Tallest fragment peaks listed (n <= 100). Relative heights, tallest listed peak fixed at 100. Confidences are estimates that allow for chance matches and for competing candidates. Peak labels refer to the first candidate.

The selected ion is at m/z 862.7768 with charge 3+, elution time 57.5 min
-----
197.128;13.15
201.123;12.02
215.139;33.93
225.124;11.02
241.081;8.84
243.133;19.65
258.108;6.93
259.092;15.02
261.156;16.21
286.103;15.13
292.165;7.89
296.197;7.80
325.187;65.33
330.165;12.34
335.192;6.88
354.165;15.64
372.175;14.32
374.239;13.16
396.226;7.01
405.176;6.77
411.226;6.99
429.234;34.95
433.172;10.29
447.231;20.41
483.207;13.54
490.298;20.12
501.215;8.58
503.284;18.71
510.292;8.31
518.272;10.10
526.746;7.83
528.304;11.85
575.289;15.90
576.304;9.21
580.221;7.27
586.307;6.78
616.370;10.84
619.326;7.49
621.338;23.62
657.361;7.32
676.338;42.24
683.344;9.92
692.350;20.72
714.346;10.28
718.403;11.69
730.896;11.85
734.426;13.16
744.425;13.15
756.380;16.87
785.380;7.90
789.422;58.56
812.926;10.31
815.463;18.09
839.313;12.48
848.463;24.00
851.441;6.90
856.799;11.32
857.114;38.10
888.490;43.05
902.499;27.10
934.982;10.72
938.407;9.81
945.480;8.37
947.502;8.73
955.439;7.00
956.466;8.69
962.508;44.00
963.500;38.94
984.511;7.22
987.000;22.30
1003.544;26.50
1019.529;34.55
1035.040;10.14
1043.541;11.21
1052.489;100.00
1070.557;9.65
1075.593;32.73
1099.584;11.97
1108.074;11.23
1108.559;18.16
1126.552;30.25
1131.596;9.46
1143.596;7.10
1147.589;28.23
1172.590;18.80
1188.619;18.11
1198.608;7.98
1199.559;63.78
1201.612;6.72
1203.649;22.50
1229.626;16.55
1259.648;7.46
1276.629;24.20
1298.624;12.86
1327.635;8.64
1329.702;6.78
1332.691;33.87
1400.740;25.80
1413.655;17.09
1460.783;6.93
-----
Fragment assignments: 490.30 = y4 | 621.34 = y5 | 734.43 = y6 | 848.46 = y7 | 962.51 = y8 | 1075.59 = y9 | 1203.65 = y10 | 1332.69 = y11 | 1460.78 = y12 | 730.90 = y12^2 | 934.98 = y16^2 | 984.51 = y17^2 | 1035.04 = y18^2 | 1070.56 = y19^2 | 1172.59 = y21^2 | 1229.63 = y23^2 | 447.23 = b5 | 518.27 = b6 | 619.33 = b7 | 963.50 = b11 | 1126.55 = b12 | 692.35 = b14^2 | 756.38 = b15^2 | 812.93 = b16^2 | 945.48 = b11-H2O | 683.34 = b14-H2O^2 | 857.11 = parent-NH3^3
Candidate: KGGGFATVSSAYKEQLNNLMTTLR (high)
Molecular formula: C112H184N32O36S | Calculated mass: 2585.3272 Da | Precursor error: -7.2 ppm | Intensity explained: 29% | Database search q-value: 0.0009 | Protein: Myosin heavy chain, muscle (PSYICH_LOCUS1747, A0A9P0CBR1)

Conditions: The analysed material came from Psylliodes chrysocephalus. Recorded for this sample: material: whole body, adult females (pool of 4). Peptides were generated by digestion with trypsin. Run on Q Exactive, fragmented with HCD.